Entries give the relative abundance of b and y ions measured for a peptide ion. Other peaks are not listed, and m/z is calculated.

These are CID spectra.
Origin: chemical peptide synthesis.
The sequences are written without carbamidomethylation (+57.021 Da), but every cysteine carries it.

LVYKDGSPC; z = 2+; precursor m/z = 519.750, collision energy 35
179.048	6	y1
213.160	25	b2
276.101	44	y2
363.133	3	y3
376.223	4	b3
413.674	7	y7++
430.729	2	b8++
463.208	3	y8++
504.318	2	b4
535.182	2	y5
619.345	2	b5
663.277	9	y6
676.366	3	b6
763.398	43	b7
826.340	100	y7
860.451	2	b8
925.408	2	y8

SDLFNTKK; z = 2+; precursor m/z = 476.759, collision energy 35
147.113	5	y1
203.066	8	b2
275.208	4	y2
316.150	10	b3
319.187	1	y5++
376.255	100	y3
433.243	7	y7++
463.219	3	b4
490.298	20	y4
577.262	2	b5
637.367	41	y5
678.309	4	b6
750.451	20	y6
806.404	2	b7

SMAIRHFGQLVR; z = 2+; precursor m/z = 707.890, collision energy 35
219.080	7	b2
274.187	3	y2
290.117	18	b3
348.684	2	b6++
387.271	5	y3
403.201	6	b4
422.218	3	b7++
428.743	6	y7++
450.729	3	b8++
506.794	6	y8++
515.330	60	y4
559.302	37	b5
563.336	8	y9++
571.300	47	b10++
572.352	28	y5
598.854	11	y10++
620.835	16	b11++
664.374	8	y11++
696.361	12	b6
719.420	31	y6
843.429	14	b7
856.479	100	y7
900.451	8	b8
1012.580	3	y8
1028.509	15	b9
1125.664	2	y9
1141.594	12	b10
1196.701	2	y10
1240.662	51	b11